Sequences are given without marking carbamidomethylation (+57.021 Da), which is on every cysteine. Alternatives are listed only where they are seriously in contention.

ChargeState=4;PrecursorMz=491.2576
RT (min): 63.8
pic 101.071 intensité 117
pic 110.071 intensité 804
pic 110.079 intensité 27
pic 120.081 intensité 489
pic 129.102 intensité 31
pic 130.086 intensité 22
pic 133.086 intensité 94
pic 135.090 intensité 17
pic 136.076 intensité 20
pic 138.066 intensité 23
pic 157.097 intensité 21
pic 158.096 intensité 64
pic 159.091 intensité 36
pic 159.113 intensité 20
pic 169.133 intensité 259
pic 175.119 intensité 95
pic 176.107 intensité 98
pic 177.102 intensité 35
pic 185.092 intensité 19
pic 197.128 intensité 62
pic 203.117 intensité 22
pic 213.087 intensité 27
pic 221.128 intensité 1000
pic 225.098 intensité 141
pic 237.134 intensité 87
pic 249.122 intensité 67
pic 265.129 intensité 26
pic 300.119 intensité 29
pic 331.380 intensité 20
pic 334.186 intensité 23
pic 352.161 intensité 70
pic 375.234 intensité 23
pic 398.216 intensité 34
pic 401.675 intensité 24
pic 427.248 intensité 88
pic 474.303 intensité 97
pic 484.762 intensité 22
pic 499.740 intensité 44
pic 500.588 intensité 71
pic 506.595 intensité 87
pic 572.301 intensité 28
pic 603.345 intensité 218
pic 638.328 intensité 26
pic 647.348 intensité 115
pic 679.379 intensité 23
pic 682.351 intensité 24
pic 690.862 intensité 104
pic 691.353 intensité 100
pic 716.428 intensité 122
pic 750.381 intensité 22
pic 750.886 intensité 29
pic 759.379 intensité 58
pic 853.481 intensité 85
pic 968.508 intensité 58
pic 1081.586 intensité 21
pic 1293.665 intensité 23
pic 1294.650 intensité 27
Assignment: TFPVHSPN[+0.9840]IDHIEVVTR (prob. 95%)
Modified residues: deamidation on N8; Formula: C88H136N24O27; Share of listed intensity explained: 80%; Backbone bonds with an ion: 12 of 16; Order taken from the database: T1-F2, P3-V4, P7-N8, V15-T16
Peak identities:
pic 101.071 intensité 117 (?)
pic 110.071 intensité 804 (imm. H)
pic 110.079 intensité 27 (?)
pic 120.081 intensité 489 (imm. F)
pic 129.102 intensité 31 (?)
pic 130.086 intensité 22 (?)
pic 133.086 intensité 94 (?)
pic 135.090 intensité 17 (?)
pic 136.076 intensité 20 (?)
pic 138.066 intensité 23 (?)
pic 157.097 intensité 21 (internal-SP-28)
pic 158.096 intensité 64 (?)
pic 159.091 intensité 36 (?)
pic 159.113 intensité 20 (?)
pic 169.133 intensité 259 (internal-PV-28)
pic 175.119 intensité 95 (y_1)
pic 176.107 intensité 98 (?)
pic 177.102 intensité 35 (?)
pic 185.092 intensité 19 (internal-SP)
pic 197.128 intensité 62 (internal-PV)
pic 203.117 intensité 22 (?)
pic 213.087 intensité 27 (internal-PN[+0.9840])
pic 221.128 intensité 1000 (a_2)
pic 225.098 intensité 141 (internal-HS)
pic 237.134 intensité 87 (internal-VH)
pic 249.122 intensité 67 (b_2)
pic 265.129 intensité 26 (?)
pic 300.119 intensité 29 (internal-SPN[+0.9840])
pic 331.380 intensité 20 (?)
pic 334.186 intensité 23 (internal-PVH)
pic 352.161 intensité 70 (?)
pic 375.234 intensité 23 (y_3)
pic 398.216 intensité 34 (?)
pic 401.675 intensité 24 (?)
pic 427.248 intensité 88 (y_7^2)
pic 474.303 intensité 97 (y_4)
pic 484.762 intensité 22 (y_8^2)
pic 499.740 intensité 44 (?)
pic 500.588 intensité 71 (?)
pic 506.595 intensité 87 (y_13^3)
pic 572.301 intensité 28 (?)
pic 603.345 intensité 218 (y_5)
pic 638.328 intensité 26 (y_11-18^2)
pic 647.348 intensité 115 (y_11^2)
pic 679.379 intensité 23 (?)
pic 682.351 intensité 24 (y_12-17^2)
pic 690.862 intensité 104 (y_12^2)
pic 691.353 intensité 100 (?)
pic 716.428 intensité 122 (y_6)
pic 750.381 intensité 22 (y_13-18^2)
pic 750.886 intensité 29 (y_13-17^2)
pic 759.379 intensité 58 (y_13^2)
pic 853.481 intensité 85 (y_7)
pic 968.508 intensité 58 (y_8)
pic 1081.586 intensité 21 (y_9)
pic 1293.665 intensité 23 (y_11)
pic 1294.650 intensité 27 (?)

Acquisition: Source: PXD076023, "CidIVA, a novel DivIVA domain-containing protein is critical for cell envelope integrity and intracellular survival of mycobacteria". Sample conditions: organism: Mycobacterium smegmatis; material: cell lysate immunoprecipitate; treatment: anti-FLAG pull-down; time: 12 h growth. Enzymatic digestion was performed using trypsin. Acquisition details: instrument orbitrap, fragmentation HCD.